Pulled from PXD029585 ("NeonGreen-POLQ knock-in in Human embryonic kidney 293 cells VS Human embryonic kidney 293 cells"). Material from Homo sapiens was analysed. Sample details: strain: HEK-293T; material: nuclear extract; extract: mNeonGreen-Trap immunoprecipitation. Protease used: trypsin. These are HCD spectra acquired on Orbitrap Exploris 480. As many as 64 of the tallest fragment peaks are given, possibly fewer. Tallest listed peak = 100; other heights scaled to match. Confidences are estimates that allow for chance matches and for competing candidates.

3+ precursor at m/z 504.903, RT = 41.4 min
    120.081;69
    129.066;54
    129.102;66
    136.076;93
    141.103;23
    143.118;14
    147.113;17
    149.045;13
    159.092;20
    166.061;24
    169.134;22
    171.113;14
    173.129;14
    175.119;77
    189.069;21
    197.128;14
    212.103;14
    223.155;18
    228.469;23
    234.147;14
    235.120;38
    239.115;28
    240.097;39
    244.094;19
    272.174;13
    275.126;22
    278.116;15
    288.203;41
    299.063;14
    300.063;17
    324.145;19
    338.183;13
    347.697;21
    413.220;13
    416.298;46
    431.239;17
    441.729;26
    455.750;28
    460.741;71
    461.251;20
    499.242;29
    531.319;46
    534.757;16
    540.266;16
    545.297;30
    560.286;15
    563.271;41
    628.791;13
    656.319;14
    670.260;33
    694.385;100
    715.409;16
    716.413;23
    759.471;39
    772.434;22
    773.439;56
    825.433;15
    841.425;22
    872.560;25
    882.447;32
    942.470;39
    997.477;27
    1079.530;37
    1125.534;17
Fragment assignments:
175.119,y1
288.203,y2
416.298,y3
694.385,y5
347.697,y5++
825.433,y6
413.220,y6++
882.447,y7
441.729,y7++
997.477,y8
499.242,y8++
534.757,y9++
1125.534,y10
563.271,y10++
628.791,y11++
239.115,b2-H2O
240.097,b2-NH3
670.260,b7-H2O
129.066,internal GA
189.069,internal MG
244.094,internal GAD
136.076,imm(Y)
Likeliest peptide: QQMGADGMYDKLR - confident, 99%
Modified residues: none
Calculated mass: 1511.6861 Da
Explained intensity: 43%
Cleavages seen: 10 of 12
Species: Homo sapiens
Measured neutral mass: 1511.687 Da
Residues the ladder does not order: Y9-D10